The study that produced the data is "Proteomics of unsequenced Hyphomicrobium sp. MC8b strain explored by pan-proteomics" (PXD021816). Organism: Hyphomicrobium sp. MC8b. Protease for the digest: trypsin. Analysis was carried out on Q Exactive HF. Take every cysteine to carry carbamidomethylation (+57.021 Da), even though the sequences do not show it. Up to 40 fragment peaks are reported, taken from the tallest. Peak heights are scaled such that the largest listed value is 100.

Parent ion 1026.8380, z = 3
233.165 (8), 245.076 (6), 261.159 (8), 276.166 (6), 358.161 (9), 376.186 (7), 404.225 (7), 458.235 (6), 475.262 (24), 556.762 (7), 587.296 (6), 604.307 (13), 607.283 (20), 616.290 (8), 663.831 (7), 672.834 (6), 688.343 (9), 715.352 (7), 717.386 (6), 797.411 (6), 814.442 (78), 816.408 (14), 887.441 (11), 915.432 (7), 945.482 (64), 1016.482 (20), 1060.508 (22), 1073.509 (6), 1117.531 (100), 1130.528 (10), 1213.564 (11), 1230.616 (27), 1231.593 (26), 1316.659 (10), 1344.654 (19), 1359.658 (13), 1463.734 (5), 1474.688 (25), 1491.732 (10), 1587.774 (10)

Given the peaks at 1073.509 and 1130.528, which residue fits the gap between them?
The gap amounts to 57.019; the matching residue is glycine (G) at residue mass 57.021.

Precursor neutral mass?
That works out to 3077.492 Da: (m/z − 1.00728) × 3.

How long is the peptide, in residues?
It contains 28 residues.

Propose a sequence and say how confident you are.
TPGRFEQAEGGTLFLDEIGDMPLEAQTR
Probability correct: 99%

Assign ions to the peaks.
internal-LF-28 233.165
internal-DE 245.076
internal-LF 261.159
y2 276.166
internal-LDE 358.161
internal-FLD 376.186
y3 404.225
y4-17 458.235
y4 475.262
b11-18(2+) 556.762
internal-PGRFE 587.296
y5 604.307
b12-18(2+) 607.283
b12(2+) 616.290
b13-18(2+) 663.831
b13(2+) 672.834
b6 688.343
internal-PGRFEQ 715.352
y6 717.386
y7-17 797.411
y7 814.442
b7 816.408
b8 887.441
y8 945.482
b9 1016.482
y9 1060.508
b10 1073.509
y10 1117.531
b11 1130.528
b12-18 1213.564
y11 1230.616
a13 1316.659
b13 1344.654
y12 1359.658
a14 1463.734
y13 1474.688
b14 1491.732
y14 1587.774

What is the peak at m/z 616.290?
At m/z 616.290: b12(2+), corresponding to the first 12 residues (TPGRFEQAEGGT), charge 2+.

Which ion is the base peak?
m/z: 1117.531 | Ion: y10 | Description: the last 10 residues (GDMPLEAQTR), charge 1+

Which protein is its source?
DNA-binding transcriptional regulator NtrC (ntrC, A0A1I7NWL1, Hyphomicrobium facile), residues 224 to 251 (other genes whose proteins hold it: 1).

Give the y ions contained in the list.
y2, y3, y4, y5, y6, y7, y8, y9, y10, y11, y12, y13 and y14.